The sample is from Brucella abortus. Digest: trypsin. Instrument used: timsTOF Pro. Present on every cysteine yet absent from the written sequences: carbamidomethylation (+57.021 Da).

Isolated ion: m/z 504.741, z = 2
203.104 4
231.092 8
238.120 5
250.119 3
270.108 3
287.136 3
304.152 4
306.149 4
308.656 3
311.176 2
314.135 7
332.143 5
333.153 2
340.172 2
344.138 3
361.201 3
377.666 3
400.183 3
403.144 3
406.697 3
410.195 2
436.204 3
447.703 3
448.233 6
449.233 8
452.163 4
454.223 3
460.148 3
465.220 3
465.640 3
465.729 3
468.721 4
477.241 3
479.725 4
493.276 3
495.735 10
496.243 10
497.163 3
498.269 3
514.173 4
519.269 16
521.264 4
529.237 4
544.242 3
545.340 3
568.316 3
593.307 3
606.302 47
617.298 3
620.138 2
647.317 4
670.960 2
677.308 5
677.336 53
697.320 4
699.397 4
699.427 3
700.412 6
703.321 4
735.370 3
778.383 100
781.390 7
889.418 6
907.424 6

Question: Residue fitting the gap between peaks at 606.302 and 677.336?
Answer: Measured gap 71.034 versus residue mass 71.037: a match to alanine (A).

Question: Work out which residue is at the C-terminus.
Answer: Arginine (R).

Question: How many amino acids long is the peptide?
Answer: The peptide is 9 residues long.

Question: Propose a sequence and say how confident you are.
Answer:
* TETASASWR (prob. 99%)

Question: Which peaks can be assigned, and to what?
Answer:
361.201  y2
448.233  y3
519.269  y4
606.302  y5
677.336  y6
778.383  y7
907.424  y8
454.223  y8++
332.143  b3
889.418  y8-H2O
314.135  b3-H2O
203.104  a2
304.152  a3
495.735  precursor-H2O++

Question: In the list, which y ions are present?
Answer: y2, y3, y4, y5, y6, y7 and y8.

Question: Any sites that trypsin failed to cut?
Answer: Zero missed sites.

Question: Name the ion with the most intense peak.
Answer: The m/z 778.383 peak is y7, meaning the last 7 residues (TASASWR), charge 1+.

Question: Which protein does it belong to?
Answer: Histidinol dehydrogenase (hisD, Q57F99), residues 295 to 303.